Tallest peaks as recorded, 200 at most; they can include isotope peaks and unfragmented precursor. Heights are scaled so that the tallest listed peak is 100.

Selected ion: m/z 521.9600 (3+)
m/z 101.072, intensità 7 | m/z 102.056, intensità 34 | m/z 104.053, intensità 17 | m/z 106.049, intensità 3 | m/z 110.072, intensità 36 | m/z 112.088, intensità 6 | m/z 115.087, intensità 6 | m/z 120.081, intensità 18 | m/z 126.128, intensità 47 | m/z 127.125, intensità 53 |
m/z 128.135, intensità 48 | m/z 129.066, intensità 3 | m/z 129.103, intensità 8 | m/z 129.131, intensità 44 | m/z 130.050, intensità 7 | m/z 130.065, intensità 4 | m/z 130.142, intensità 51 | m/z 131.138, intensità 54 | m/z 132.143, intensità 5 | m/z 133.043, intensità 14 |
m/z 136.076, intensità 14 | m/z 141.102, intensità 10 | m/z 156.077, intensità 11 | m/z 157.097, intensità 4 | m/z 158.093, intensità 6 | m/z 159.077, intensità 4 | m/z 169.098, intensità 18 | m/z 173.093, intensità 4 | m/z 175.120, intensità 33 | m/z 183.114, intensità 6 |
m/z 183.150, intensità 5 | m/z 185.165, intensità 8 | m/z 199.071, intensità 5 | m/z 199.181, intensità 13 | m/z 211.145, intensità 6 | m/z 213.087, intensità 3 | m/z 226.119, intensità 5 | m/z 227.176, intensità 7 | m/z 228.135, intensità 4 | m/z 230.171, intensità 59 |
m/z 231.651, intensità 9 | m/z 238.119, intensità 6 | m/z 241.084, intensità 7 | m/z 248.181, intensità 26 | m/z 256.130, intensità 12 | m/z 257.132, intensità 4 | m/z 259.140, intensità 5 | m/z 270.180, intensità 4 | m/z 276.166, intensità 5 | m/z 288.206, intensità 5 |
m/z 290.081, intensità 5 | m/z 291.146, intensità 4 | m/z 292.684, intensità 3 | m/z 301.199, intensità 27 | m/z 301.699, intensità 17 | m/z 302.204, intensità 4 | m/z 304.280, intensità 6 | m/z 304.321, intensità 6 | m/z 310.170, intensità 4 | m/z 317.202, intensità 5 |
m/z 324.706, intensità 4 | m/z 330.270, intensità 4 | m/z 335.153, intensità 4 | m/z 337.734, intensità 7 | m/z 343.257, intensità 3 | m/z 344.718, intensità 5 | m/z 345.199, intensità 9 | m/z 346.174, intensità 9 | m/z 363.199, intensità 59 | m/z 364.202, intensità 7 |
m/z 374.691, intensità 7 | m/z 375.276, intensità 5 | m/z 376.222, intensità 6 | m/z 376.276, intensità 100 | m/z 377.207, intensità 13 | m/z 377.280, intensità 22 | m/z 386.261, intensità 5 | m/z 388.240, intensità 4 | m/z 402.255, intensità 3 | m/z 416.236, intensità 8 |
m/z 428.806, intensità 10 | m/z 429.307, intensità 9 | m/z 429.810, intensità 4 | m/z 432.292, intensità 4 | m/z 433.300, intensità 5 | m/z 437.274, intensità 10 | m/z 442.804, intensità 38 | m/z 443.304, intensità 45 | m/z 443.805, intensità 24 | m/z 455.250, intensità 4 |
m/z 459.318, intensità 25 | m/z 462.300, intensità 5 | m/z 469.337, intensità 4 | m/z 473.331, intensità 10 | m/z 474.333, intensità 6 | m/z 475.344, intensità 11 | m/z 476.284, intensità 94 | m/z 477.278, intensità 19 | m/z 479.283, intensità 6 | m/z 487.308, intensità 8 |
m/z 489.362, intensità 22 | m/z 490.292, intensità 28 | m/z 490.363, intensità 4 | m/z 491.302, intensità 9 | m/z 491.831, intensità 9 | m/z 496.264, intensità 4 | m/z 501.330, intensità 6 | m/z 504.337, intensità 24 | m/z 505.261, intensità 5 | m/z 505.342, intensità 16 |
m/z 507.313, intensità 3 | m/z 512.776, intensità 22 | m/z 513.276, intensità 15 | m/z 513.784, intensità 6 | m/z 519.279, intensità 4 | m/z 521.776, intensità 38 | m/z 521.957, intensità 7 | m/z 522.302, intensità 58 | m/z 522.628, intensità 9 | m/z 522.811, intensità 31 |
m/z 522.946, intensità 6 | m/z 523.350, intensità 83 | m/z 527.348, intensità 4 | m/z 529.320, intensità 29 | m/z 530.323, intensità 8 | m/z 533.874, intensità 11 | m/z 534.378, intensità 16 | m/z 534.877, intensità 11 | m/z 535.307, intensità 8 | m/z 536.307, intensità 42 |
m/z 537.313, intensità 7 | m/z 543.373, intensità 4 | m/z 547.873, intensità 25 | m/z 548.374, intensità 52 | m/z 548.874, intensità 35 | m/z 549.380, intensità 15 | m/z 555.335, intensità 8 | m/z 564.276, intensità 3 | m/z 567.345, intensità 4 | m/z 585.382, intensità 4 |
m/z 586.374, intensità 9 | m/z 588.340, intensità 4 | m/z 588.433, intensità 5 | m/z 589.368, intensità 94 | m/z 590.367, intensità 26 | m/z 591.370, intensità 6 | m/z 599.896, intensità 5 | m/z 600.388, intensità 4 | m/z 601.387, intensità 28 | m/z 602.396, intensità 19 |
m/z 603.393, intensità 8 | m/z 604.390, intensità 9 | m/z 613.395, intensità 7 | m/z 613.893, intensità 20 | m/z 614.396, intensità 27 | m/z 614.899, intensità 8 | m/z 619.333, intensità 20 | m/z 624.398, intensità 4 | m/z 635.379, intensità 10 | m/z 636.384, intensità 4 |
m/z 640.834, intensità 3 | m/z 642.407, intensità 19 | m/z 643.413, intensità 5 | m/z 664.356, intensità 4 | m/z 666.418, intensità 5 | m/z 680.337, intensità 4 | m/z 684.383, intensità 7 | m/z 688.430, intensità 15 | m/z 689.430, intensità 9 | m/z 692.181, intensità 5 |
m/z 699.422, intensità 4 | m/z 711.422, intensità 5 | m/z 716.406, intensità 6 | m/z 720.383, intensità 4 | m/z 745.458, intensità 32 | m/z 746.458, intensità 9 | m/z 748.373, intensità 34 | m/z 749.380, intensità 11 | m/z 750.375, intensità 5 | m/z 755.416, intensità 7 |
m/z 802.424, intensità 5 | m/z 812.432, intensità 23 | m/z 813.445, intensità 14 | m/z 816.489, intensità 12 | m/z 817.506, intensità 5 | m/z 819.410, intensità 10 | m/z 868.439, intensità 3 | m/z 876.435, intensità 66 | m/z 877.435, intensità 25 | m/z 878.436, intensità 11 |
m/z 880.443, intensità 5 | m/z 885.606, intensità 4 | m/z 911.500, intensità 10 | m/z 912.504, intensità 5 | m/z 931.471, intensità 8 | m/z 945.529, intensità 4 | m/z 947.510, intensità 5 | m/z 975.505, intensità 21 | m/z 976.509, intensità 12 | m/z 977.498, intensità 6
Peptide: (tmt)-M(ox)IEEAGVIISTR
Estimated probability: 99%
Modified residues: a TMT 6/10/11-plex tag on the N-terminus and oxidation on M1; Molecular formula: C64[13C]4H119N16[15N]O22S; Calculated monoisotopic mass: 1562.8541 Da; Bond coverage: 11 of 11; Source protein: Cytosolic acyl coenzyme A thioester hydrolase (Acot7, Q64559); Location: 80-91; Taxon: Rattus norvegicus; Order not shown by the fragments: none
Annotation:
| m/z | ion |
|---|---|
| 589.368 | y5 |
| 476.284 | y4 |
| 876.435 | b6 |
| 363.199 | y3 |
| 230.171 | whole tag |
| 131.138 | tag reporter |
| 127.125 | tag reporter |
| 130.142 | tag reporter |
| 128.135 | tag reporter |
| 126.128 | tag reporter |
| 129.131 | tag reporter |
| 748.373 | b4 |
| 102.056 | imm. E |
| 175.120 | y1 |
| 745.458 | y7 |
| 490.292 | b2 |
| 590.367 | y5 13C |
| 877.435 | b6 13C |
| 812.432 | b6-CH4SO |
| 975.505 | b7 |
| 619.333 | b3 |
| 104.053 | imm. M |
| 688.430 | y6 |
| 377.207 | b1 |
| 976.509 | b7 13C |
| 816.489 | y8 |
| 749.380 | b4 13C |
| 878.436 | b6 13C2 |
| 911.500 | b7-CH4SO |
| 819.410 | b5 |
| 746.458 | y7 13C |
| 689.430 | y6 13C |
| 346.174 | y3-NH3 |
| 555.335 | b3-CH4SO |
| 364.202 | y3 13C |
| 755.416 | b5-CH4SO |
| 521.957 | p^3+ |
| 112.088 | imm. R-NH3 |
| 158.093 | y1-NH3 |
| 591.370 | y5 13C2 |
| 912.504 | b7-CH4SO 13C |
| 259.140 | y2-NH3 |
| 344.718 | y6^2+ |
| 947.510 | a7 |
| 462.300 | a2 |
| 276.166 | y2 |
| 132.143 | tag reporter 13C |
| 720.383 | a4 |
| 270.180 | internal GVI |
| 228.135 | internal AGV |
| 945.529 | y9 |

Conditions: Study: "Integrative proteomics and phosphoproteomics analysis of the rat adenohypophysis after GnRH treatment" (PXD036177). Origin (species): Rattus norvegicus. The enzyme used for digestion was trypsin. Precursors were fragmented using HCD; instrument: Q Exactive HF.